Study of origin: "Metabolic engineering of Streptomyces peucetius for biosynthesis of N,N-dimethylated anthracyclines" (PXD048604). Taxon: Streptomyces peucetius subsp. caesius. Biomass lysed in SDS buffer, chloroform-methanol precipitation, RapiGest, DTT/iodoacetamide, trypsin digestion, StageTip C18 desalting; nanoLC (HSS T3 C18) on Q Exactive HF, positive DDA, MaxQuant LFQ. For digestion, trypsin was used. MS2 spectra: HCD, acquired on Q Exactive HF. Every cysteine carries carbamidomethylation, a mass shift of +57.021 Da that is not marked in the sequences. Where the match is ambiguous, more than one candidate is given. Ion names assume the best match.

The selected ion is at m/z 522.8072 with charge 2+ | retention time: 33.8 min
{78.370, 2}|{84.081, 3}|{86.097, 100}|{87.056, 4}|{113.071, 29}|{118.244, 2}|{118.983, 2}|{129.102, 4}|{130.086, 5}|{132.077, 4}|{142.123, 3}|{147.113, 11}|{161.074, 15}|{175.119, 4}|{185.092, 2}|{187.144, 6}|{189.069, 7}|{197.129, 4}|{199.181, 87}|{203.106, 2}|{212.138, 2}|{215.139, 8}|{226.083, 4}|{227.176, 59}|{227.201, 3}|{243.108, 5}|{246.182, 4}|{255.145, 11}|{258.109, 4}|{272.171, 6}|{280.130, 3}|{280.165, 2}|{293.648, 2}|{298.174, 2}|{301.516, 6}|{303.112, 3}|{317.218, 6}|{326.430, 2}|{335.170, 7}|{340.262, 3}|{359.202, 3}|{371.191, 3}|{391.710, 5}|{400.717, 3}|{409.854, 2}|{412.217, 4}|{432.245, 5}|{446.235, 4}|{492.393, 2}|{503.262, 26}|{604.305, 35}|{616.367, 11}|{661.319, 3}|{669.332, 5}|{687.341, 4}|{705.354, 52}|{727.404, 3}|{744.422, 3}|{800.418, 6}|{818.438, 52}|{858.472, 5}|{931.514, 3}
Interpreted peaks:
m/z 175.119: y1
m/z 272.171: y2
m/z 359.202: y3
m/z 446.235: y4
m/z 503.262: y5
m/z 604.305: y6
m/z 705.354: y7
m/z 818.438: y8
m/z 931.514: y9
m/z 227.176: b2
m/z 340.262: b3
m/z 255.145: y2-NH3
m/z 293.648: y6-H2O++
m/z 687.341: y7-H2O
m/z 800.418: y8-H2O
m/z 400.717: y8-H2O++
m/z 199.181: a2
m/z 185.092: internal SP
m/z 187.144: internal LT-CO
m/z 197.129: internal LT-H2O
m/z 215.139: internal LT
m/z 86.097: Imm-L/I
Peptide candidates:
1. LLLTTGSSPR (99%)
Modified residues: none
Matched intensity: 71%
Precursor neutral mass: 1043.600 Da
Order not fixed by the main ion series: none
Probably co-isolated: GMNQLADAVK (2+), giving y1 147.113, b2 189.069, y2 246.182, b3 303.112, y3 317.218, y4 432.245, y6 616.367, y7 744.422, y8 858.472